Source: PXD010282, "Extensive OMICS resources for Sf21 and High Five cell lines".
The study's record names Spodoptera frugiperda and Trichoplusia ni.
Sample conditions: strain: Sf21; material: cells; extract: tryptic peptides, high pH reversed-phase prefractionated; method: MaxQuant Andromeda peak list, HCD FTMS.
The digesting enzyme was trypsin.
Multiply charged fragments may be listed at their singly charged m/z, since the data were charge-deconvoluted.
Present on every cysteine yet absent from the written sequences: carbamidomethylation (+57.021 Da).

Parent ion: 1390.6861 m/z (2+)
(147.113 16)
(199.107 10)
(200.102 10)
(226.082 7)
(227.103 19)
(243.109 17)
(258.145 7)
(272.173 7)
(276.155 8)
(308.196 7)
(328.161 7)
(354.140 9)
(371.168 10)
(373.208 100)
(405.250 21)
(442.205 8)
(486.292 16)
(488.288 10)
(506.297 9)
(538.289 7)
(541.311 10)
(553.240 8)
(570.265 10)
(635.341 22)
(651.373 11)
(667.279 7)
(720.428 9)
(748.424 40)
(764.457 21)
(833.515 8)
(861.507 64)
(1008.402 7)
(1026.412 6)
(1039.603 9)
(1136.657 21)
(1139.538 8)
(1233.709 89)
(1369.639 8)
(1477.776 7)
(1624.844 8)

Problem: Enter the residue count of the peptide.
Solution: 24 residues long.

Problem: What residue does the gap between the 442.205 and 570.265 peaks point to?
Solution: The two peaks differ by 128.060; this matches glutamine (Q), residue mass 128.059.

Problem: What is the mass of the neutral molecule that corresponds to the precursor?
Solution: That works out to 2779.358 Da: (m/z − 1.00728) × 2.

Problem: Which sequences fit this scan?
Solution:
- AQQNQNTEEIFDEPPPITEIIPEK (very high, 99%)

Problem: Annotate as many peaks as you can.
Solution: 147.113 y1, 199.107 EP-28 internal, 200.102 b2, 227.103 EP internal, 243.109 QN internal, 258.145 y2-18, 276.155 y2, 308.196 PPI internal, 328.161 b3, 371.168 QQN internal, 373.208 y3, 405.250 PPPI internal, 442.205 b4, 486.292 y4, 506.297 PPPIT internal, 538.289 PPITE internal, 553.240 b5-17, 570.265 b5, 635.341 PPPITE internal, 651.373 PPITEI internal, 667.279 b6-17, 1026.412 b9-17, 1039.603 y9, 1136.657 y10, 1233.709 y11, 1477.776 y13, 1624.844 y14

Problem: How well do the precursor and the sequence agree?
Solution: The deviation from the calculated m/z of 1390.6849 is +0.9 ppm.

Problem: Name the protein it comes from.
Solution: WASH complex subunit 2A (LOC118280367, A0A9R0E3N1, Spodoptera frugiperda), residues 815 to 838.

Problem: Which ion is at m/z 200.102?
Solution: The signal at m/z 200.102 is annotated b2: the first 2 residues (AQ), charge 1+.

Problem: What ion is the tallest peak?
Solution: m/z: 373.208 | Ion: y3 | Description: the last 3 residues (PEK), charge 1+